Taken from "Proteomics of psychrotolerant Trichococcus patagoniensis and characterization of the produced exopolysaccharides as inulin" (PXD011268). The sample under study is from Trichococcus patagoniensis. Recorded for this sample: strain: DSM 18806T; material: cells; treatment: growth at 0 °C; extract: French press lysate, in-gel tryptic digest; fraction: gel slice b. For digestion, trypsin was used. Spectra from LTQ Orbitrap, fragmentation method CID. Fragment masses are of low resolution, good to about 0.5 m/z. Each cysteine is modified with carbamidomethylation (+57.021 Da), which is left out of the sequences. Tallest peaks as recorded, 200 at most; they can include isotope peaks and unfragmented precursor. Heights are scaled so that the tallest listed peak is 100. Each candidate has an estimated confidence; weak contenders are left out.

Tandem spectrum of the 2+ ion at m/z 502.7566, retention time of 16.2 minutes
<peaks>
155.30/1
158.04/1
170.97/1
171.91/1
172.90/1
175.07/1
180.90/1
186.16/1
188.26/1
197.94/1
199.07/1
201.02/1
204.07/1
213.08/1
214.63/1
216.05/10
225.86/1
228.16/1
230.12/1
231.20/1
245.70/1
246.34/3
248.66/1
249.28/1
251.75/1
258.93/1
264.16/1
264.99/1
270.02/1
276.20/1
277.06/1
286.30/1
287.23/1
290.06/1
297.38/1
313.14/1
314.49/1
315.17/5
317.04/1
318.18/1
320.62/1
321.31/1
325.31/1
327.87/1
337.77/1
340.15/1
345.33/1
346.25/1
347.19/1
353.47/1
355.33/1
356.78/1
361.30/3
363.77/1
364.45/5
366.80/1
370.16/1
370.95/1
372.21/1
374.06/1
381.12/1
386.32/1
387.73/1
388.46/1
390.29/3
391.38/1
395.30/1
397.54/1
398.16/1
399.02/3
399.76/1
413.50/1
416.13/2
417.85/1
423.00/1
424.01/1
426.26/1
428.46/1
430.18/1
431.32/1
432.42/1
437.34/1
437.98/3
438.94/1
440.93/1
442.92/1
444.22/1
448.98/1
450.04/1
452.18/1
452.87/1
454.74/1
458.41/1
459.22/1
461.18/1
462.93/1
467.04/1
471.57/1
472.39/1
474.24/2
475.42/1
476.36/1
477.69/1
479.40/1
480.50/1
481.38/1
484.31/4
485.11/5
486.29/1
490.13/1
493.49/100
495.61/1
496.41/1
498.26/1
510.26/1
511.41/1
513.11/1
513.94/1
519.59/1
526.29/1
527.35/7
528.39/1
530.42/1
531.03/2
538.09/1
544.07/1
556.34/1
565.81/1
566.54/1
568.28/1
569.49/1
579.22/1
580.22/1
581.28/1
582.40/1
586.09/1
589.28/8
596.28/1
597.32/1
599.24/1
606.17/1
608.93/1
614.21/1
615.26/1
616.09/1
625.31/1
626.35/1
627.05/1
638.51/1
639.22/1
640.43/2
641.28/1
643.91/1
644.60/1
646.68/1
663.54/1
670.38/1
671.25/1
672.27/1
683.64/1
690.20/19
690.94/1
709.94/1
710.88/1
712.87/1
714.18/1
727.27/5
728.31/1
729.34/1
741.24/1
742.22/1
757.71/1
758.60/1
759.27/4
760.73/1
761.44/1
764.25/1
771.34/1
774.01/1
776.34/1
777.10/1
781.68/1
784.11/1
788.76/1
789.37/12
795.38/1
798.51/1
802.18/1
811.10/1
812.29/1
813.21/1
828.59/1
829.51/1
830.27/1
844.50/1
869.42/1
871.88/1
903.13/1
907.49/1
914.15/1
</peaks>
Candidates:
1. TNVTDLDAR (0.99)
Chemical formula: C40H69N13O17
Monoisotopic mass: 1003.4934 Da
Precursor error: +5.2 ppm
Intensity explained: 64%
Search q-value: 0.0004
From protein: Oligopeptide transport system substrate-binding protein (C8U37_10833, A0A2T5IKW5)
Position in protein: 491-499
Organism: Trichococcus patagoniensis
Residues whose order the peaks leave open: T1-N2, A8-R9
Matched peaks: 493.49 is p-H2O 2+, 690.20 is y6, 789.37 is y7, 216.05 is b2, 589.28 is y5, 315.17 is b3, 759.27 is b7, 361.30 is y3, 399.02 is b4-NH3, 474.24 is y4, 416.13 is b4